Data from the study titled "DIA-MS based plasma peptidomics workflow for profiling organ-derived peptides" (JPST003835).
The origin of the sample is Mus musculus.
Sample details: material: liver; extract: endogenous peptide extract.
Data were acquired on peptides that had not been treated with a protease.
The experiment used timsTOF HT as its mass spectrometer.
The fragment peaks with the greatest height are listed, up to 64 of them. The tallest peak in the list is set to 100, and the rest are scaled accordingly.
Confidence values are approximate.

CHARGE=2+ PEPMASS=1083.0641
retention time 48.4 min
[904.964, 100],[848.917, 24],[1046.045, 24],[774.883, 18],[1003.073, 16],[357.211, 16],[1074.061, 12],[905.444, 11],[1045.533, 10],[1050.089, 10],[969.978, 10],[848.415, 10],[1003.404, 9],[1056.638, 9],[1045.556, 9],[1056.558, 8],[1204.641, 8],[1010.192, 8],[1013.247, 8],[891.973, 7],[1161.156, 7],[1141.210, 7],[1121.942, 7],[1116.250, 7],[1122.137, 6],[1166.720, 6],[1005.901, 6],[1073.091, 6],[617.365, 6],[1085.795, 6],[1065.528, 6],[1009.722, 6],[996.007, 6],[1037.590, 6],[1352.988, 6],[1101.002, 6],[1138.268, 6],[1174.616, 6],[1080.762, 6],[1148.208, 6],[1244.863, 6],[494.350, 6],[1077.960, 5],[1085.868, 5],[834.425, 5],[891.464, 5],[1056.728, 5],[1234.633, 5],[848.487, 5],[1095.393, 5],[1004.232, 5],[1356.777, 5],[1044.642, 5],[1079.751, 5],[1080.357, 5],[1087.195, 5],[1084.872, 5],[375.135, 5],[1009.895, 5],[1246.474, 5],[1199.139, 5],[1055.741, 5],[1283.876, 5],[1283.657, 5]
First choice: [+42.0106]-MNSVSPRVVLNDGHFIPALG
Est. probability: 90%
Alternative assignments: none
Modifications: acetylation on the N-terminus; Molecular formula: C96H153N27O28S; Calculated mass: 2164.1099 Da; Precursor mass error: +1.7 ppm; Share of listed intensity explained: 30%; Bond coverage: 5 of 19; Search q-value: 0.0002; Protein: 3-alpha-hydroxysteroid dehydrogenase type 1 (Akr1c14, Q91WT7); Location: 1-20; Observed mass: 2164.114 Da
Fragment annotation: 357.211 (y4); 375.135 (b3); 617.365 (y6); 774.883 (b14++); 848.415 (b15++); 904.964 (b16++); 1045.556 (b19++); 1074.061 (p-H2O++)